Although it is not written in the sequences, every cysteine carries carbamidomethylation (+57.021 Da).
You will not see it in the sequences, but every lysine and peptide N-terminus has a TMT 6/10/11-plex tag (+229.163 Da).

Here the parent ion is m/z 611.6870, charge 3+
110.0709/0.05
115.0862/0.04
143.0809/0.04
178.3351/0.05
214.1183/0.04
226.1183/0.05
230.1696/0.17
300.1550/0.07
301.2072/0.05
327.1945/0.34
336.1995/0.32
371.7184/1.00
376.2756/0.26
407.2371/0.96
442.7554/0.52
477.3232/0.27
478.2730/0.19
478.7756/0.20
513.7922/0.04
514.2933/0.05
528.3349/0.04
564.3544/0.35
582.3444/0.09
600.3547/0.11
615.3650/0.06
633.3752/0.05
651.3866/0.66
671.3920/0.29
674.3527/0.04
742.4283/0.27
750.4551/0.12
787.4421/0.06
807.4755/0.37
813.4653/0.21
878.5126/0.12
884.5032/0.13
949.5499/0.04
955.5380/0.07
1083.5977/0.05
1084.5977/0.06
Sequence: APTTAAAAAAGVSSTK, probability 0.99
Precursor mass error: -1.0 ppm | Matched intensity: 50% | Bonds covered: 13 of 15 | From protein: Melanoma-associated antigen B2 (MAGEB2, O15479) | Position in protein: 65-80 | Organism: Homo sapiens | Precursor neutral mass: 1832.039 Da | Residues the ladder does not order: P2-T4
Annotation:
  115.09 int AA-CO
  143.08 int AA
  214.12 int AAA
  230.17 tag ion
  300.16 int PTT
  301.21 b1+
  376.28 y1+
  477.32 y2+
  564.35 y3+
  582.34 b4-H2O+
  600.35 b4+
  633.38 y4-H2O+
  651.39 y4+
  671.39 b5+
  742.43 b6+
  750.46 y5+
  807.48 y6+
  813.47 b7+
  878.51 y7+
  884.50 b8+
  949.55 y8+
  955.54 b9+
  1083.60 b11+
  1084.60 b11+ isotope

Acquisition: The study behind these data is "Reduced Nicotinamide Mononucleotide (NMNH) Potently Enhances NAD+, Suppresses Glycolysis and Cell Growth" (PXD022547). Sample: Homo sapiens. Recorded for this sample: material: cultured cells. The proteins underwent trypsin digestion. Mass spectrometer: Orbitrap Fusion Lumos. Fragmentation method: HCD.